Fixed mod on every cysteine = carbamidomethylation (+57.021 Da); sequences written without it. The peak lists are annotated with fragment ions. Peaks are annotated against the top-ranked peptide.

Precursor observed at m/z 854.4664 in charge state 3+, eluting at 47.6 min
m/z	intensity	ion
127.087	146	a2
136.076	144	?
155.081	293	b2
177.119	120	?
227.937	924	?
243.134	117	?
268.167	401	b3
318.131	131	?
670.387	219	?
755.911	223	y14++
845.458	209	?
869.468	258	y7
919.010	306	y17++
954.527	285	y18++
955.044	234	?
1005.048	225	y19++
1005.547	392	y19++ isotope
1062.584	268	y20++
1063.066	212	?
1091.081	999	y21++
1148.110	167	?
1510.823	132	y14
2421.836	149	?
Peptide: GPLLGDTAVVQGDTALIARPWSPAR
Confidence: 90%
Monoisotopic mass: 2560.3762 Da
Intensity explained: 60%
Backbone bonds with an ion: 9 of 24
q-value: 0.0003
From protein: N(G),N(G)-dimethylarginine dimethylaminohydrolase 2 (Ddah2, G5C3F8)
Protein positions: 72-96
Observed mass: 2560.377 Da
Residues whose order the peaks leave open: G1-P2, V9-Q11, G12-A18, R19-R25

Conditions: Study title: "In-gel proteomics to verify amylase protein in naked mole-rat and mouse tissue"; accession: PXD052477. The study's record names Mus musculus and Heterocephalus glaber. The digesting enzyme was trypsin. Run on Orbitrap Exploris 480, fragmented with HCD.